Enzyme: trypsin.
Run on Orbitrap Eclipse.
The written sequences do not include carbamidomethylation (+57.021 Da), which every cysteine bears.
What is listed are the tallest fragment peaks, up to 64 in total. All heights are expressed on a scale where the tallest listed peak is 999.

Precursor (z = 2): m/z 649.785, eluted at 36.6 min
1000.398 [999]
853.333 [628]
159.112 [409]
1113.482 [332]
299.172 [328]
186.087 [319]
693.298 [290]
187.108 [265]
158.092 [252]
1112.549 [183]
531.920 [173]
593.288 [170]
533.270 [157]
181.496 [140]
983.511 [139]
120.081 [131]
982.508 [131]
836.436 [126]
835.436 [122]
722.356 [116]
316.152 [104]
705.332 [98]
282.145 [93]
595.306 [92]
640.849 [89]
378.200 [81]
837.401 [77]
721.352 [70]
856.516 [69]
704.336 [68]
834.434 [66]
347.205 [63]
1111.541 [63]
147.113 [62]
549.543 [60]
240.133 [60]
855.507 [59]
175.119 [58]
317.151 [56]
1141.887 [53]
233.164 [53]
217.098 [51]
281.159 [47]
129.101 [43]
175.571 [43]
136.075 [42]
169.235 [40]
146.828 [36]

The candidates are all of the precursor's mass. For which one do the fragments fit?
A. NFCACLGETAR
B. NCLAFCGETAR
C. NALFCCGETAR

C: NALFCCGETAR.

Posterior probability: 0.99
Annotation:
  175.119 y1
  347.205 y3
  533.270 y5
  693.298 y6
  853.333 y7
  1000.398 y8
  1113.482 y9
  186.087 b2
  299.172 b3
  281.159 b3-H2O
  282.145 b3-NH3
  158.092 a2
  120.081 immonium F
Probable second peptide in the scan: SVEFLQSQSGSK [z=2] - y1 147.113, b2 187.108, b3 316.152, y4 378.200, y6 593.288, y7 721.352, y8 834.434